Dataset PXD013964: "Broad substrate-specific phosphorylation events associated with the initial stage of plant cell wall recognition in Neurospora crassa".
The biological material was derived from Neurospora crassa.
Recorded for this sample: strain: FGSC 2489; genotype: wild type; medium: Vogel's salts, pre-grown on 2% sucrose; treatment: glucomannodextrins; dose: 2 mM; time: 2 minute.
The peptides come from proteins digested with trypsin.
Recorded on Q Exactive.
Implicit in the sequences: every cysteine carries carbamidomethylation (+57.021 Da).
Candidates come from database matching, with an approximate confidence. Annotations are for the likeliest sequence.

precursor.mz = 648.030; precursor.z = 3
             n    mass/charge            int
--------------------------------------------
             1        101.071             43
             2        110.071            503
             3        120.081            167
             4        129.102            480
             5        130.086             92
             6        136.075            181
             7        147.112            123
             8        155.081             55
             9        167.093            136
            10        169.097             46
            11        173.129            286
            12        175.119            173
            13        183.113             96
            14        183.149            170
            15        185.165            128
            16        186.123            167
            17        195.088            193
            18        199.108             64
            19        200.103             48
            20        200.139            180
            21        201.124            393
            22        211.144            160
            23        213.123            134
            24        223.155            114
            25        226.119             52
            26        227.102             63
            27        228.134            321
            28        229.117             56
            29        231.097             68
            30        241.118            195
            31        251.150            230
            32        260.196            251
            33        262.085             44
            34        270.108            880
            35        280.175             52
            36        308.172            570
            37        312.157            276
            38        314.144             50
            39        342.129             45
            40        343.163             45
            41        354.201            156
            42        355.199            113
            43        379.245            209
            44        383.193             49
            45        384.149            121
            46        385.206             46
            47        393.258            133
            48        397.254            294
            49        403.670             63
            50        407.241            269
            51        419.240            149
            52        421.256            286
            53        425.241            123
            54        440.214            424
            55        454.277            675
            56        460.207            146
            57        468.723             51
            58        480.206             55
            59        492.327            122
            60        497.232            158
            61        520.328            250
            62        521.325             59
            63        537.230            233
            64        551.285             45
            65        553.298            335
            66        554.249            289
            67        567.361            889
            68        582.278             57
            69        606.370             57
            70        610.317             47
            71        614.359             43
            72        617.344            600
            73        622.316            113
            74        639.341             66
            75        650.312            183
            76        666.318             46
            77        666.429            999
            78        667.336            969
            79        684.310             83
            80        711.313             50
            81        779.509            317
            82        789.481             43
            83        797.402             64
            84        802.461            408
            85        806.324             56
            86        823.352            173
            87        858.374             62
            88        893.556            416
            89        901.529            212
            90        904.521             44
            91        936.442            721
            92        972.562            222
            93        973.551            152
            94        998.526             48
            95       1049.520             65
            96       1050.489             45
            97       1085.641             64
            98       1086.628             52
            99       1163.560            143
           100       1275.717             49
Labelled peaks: 147.11 -> y_1 +K | 260.20 -> y_2 +L | 397.25 -> y_3 +H | 454.28 -> y_4 +G | 567.36 -> y_5 +L | 666.43 -> y_6 +V | 779.51 -> y_7 +I | 893.56 -> y_8 +N | 1275.72 -> y_12 | 211.14 -> b_2 +IP | 354.20 -> b_3 +E(+14.02) | 425.24 -> b_4 +A | 553.30 -> b_5 +Q | 667.34 -> b_6 +N | 936.44 -> b_9 +PGD | 1049.52 -> b_10 +I | 1163.56 -> b_11 +N | 129.10 -> y_1-H2O | 130.09 -> y_1-NH3 | 379.25 -> y_3-H2O | 650.31 -> b_6-NH3 | 183.15 -> a_2 | 639.34 -> a_6 | 270.11 -> int PGD | 308.17 -> int LGH | 312.16 -> int PE(+14.02)A | 314.14 -> int AQN | 343.16 -> int E(+14.02)AQ | 383.19 -> int PGDI | 384.15 -> int NPGD | 407.24 -> int VLGH | 421.26 -> int LGHL | 440.21 -> int PE(+14.02)AQ | 497.23 -> int PGDIN | 610.32 -> int PGDINI | 101.07 -> immonium Q | 110.07 -> immonium H
Proposed peptides:
1. IPE(+14.02)AQNPGDINIVLGHLK | moderate
2. PIE(+14.02)AQNPGDINIVLGHLK | very low
The peaks leave doubt about the order of one residue pair.